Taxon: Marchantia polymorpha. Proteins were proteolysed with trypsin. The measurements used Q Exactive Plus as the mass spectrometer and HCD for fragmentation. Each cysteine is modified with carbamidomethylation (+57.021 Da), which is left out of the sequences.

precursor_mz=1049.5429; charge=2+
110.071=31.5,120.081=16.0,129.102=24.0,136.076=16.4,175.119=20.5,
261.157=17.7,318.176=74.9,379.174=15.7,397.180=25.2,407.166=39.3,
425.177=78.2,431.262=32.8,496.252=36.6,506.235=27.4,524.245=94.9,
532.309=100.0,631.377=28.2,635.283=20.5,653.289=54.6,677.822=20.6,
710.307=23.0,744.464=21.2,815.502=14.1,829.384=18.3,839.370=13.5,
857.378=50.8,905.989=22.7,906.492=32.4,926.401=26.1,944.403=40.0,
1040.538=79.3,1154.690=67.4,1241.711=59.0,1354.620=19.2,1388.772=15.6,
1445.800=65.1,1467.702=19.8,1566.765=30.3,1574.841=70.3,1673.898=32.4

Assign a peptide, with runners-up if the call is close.
- EASHVEGFSPELALVTIGGGK | confident

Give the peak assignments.
y(3) at 261.157, y(4) at 318.176, y(5) at 431.262, y(6) at 532.309, y(7) at 631.377, y(8) at 744.464, y(9) at 815.502, y(12) at 1154.690, y(13) at 1241.711, y(14) at 1388.772, y(15) at 1445.800, y(16) at 1574.841, y(17) at 1673.898, y(18) 2+ at 905.989, b(4) at 425.177, b(5) at 524.245, b(6) at 653.289, b(7) at 710.307, b(8) at 857.378, b(9) at 944.403, b(13) at 1354.620, b(13) 2+ at 677.822, b(14) at 1467.702, b(15) at 1566.765, y(1)-H2O at 129.102, b(4)-H2O at 407.166, b(5)-H2O at 506.235, b(6)-H2O at 635.283, b(8)-H2O at 839.370, b(9)-H2O at 926.401, a(4) at 397.180, a(5) at 496.252, a(8) at 829.384, precursor-H2O 2+ at 1040.538, imm. H at 110.071, imm. F at 120.081, y(18) 2+ isotope at 906.492

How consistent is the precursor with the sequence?
Error -1.4 ppm vs. calculated m/z 1049.5444.